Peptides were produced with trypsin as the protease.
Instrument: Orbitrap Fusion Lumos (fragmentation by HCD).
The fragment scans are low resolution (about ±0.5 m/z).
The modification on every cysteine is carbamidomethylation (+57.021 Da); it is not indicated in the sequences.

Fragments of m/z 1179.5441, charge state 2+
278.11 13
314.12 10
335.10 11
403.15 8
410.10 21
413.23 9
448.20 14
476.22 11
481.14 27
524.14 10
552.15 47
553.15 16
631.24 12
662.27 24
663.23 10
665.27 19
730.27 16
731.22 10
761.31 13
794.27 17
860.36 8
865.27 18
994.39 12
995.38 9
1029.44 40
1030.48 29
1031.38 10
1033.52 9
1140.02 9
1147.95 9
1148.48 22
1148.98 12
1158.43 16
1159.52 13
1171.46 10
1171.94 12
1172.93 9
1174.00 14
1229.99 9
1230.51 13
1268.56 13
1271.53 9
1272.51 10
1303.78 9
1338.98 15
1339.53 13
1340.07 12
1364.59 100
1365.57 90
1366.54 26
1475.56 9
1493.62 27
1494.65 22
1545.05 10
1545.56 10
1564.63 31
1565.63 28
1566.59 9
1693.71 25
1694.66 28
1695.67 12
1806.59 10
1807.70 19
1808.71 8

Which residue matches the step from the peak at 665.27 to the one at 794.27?
The spacing comes out at 129.00. That corresponds to glutamate (E), residue mass 129.04.

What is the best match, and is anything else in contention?
* DFM(ox)AALEAEPYDDIVGETVEK | 99%

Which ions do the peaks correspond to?
410.10 = b3 | 476.22 = y4 | 481.14 = b4 | 524.14 = a5 | 552.15 = b5 | 553.15 = b5 isotope | 662.27 = y6 | 663.23 = y6 isotope | 665.27 = b6 | 761.31 = y7 | 794.27 = b7 | 865.27 = b8 | 994.39 = b9 | 995.38 = b9 isotope | 1364.59 = y12 | 1365.57 = y12 isotope | 1493.62 = y13 | 1494.65 = y13 isotope | 1564.63 = y14 | 1565.63 = y14 isotope | 1693.71 = y15 | 1694.66 = y15 isotope